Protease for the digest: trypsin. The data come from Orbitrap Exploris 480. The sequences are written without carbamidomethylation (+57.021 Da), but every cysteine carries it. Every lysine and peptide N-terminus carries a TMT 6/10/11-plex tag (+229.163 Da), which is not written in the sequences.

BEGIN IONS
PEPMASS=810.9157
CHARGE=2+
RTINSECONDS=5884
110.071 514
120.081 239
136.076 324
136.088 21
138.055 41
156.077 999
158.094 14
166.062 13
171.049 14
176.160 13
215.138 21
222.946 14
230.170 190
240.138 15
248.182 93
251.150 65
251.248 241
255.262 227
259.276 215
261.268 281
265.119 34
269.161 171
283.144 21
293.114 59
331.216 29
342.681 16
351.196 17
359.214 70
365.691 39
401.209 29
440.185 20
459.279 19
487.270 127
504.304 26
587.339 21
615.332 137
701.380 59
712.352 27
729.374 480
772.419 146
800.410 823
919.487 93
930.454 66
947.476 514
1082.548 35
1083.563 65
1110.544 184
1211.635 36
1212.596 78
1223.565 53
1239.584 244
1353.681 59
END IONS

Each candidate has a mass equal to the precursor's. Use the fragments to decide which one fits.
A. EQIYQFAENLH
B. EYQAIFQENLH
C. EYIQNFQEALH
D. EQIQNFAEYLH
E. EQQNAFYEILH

E (EQQNAFYEILH).

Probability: 0.99
Peak annotations:
y1	156.08
b5	800.41
immonium H	110.07
b6	947.48
b4	729.37
immonium Y	136.08
b8	1239.58
immonium F	120.08
whole tag	230.17
b7	1110.54
y2	269.16
a5	772.42
b3	615.33
b2	487.27
a6	919.49
b1	359.21
b6-NH3	930.45
y2-H2O	251.15
a4	701.38
int(YE)	293.11
a7	1082.55
int(YE-CO)	265.12
a1	331.22
b4-NH3	712.35
a3	587.34
int(FYE)	440.19
a2	459.28